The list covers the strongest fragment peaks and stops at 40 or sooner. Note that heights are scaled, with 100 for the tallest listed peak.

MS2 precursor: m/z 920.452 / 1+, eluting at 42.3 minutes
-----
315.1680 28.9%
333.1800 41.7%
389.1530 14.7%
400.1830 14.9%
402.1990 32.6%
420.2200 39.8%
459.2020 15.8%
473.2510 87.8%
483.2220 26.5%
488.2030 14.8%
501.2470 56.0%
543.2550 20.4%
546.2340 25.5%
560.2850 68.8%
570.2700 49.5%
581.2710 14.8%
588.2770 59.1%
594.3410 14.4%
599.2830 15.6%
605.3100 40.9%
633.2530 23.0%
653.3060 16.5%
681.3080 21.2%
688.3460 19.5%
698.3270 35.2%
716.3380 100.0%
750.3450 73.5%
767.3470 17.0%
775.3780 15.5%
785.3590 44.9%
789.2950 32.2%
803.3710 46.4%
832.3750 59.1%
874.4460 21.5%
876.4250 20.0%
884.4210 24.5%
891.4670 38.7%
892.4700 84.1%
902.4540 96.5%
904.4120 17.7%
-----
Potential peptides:
#1 GLSGWSQSV | 99%
Mods: none | Molecular formula: C40H61N11O14 | Calculated monoisotopic mass: 919.4399 Da | Explained intensity: 52% | Protein's organism: Homo sapiens | Observed mass: 919.445 Da
Fragment matches: {"716.34": "b7", "473.25": "a5", "750.35": "y7", "560.29": "a6", "588.28": "b6", "501.25": "b5", "570.27": "b6-H2O", "803.37": "b8", "785.36": "b8-H2O", "333.18": "y3", "698.33": "b7-H2O", "402.20": "y4-H2O", "315.17": "b4", "688.35": "a7", "459.20": "int(GWSQ)", "775.38": "a8"}

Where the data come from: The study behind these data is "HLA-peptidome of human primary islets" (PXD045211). Organism: Homo sapiens. The sample: material: pancreatic islets; clinical group: non-diabetic donor; treatment: none (untreated); extract: HLA class I-bound peptides (W6/32 immunoprecipitation). The peptides were not produced by a protease digestion step. Instrument of acquisition: timsTOF SCP.